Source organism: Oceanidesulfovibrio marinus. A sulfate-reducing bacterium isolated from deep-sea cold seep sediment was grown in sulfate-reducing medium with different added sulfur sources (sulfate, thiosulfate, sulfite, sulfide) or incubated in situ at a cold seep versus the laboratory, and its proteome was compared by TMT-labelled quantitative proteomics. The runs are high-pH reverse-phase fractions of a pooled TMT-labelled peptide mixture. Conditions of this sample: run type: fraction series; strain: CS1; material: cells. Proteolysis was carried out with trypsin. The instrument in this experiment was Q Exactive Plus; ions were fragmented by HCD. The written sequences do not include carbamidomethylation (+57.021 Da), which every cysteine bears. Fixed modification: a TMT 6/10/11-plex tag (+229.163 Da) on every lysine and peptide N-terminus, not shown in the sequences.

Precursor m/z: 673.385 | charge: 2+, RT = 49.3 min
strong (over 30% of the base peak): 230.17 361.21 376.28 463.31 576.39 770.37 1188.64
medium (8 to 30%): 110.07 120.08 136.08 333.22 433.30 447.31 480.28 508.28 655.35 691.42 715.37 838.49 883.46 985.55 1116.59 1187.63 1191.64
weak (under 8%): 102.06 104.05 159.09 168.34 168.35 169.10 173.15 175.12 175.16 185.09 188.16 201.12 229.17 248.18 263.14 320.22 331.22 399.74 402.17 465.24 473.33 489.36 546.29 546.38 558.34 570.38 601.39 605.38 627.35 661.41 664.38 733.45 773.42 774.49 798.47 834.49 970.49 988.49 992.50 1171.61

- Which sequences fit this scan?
  MFFDISK
Confidence: 99%

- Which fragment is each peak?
  imm. M = 104.05 | imm. F = 120.08 | IS internal = 201.12 | whole tag = 230.17 | a1 = 333.22 | b1 = 361.21 | y1 = 376.28 | y2 = 463.31 | a2 = 480.28 | b2 = 508.28 | y3 = 576.39 | a3 = 627.35 | b3 = 655.35 | precursor-H2O²⁺ = 664.38 | y4 = 691.42 | b4 = 770.37 | y5 = 838.49 | b5 = 883.46 | b6 = 970.49 | y6 = 985.55